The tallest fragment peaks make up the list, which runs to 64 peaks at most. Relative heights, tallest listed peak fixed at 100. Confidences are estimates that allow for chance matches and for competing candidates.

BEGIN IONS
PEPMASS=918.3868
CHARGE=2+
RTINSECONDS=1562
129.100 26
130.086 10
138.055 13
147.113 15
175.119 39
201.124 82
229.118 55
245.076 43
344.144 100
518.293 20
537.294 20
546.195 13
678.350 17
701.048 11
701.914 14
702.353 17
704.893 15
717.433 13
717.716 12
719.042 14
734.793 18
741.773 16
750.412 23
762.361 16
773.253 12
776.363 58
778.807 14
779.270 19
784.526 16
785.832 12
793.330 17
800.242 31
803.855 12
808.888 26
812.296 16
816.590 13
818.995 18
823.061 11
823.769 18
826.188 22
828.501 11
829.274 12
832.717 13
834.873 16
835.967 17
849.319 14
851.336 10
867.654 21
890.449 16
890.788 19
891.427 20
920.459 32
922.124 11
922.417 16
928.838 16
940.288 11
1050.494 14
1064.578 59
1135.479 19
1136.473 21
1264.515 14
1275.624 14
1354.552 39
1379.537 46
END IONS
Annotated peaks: 130.086 is y1-NH3 | 147.113 is y1 | 201.124 is a2 | 229.118 is b2 | 344.144 is b3 | 518.293 is y4 | 762.361 is y6 | 1135.479 is y9 | 1136.473 is y9 M+1 | 1264.515 is y10 | 1379.537 is y11
Top hit: VEDLDEDEEDENKEK (99%)
Calculated monoisotopic mass: 1834.7592 Da
Mass error: -0.1 ppm
From protein: Putative heat shock protein (A0A3Q0KHG3)
Residues: 246-260
Observed mass: 1834.759 Da
Residues the ladder does not order: V1-E2, D7-E9, D10-E11, N12-E14

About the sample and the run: The biological source of the sample is Schistosoma mansoni. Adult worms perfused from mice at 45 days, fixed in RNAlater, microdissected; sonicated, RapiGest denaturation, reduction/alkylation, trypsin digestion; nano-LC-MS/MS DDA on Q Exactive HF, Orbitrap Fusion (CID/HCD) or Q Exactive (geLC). Sample conditions: material: male head; time: adult, 45 days after mouse infection; sex: male. The digesting enzyme was trypsin.